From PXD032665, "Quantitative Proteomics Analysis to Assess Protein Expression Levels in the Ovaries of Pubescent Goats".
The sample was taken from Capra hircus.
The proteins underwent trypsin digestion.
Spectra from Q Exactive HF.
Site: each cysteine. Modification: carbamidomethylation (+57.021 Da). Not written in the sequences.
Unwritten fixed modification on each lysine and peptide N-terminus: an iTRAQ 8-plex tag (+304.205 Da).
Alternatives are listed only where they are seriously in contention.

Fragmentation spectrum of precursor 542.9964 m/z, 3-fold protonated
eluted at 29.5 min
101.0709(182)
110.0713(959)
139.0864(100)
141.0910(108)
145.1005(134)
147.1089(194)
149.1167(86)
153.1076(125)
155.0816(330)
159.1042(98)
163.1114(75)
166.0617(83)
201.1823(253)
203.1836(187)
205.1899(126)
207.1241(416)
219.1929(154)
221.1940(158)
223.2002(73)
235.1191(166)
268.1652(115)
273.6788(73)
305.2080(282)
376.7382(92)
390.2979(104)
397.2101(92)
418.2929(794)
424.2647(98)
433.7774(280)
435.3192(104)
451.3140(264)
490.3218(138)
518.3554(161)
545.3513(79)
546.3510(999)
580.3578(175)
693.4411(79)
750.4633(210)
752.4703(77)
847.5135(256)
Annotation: 451.3140: y1 +K, 580.3578: y2 +E, 693.4411: y3 +L, 750.4633: y4 +G, 847.5135: y5 +P, 424.2647: y5++, 418.2929: b1 +L, 546.3510: b2 +Q, 390.2979: a1, 518.3554: a2, 155.0816: int PG, 207.1241: int PH-CO, 235.1191: int PH, 268.1652: int PGL, 101.0709: imm Q, 110.0713: imm H, 305.2080: cleaved tag
First choice: LQPHPGLEK
Estimated probability: 0.99
Lower-ranked matches: none
PTMs: only the fixed ones
Calculated monoisotopic mass: 1625.9714 Da
Residues whose order the peaks leave open: P3-H4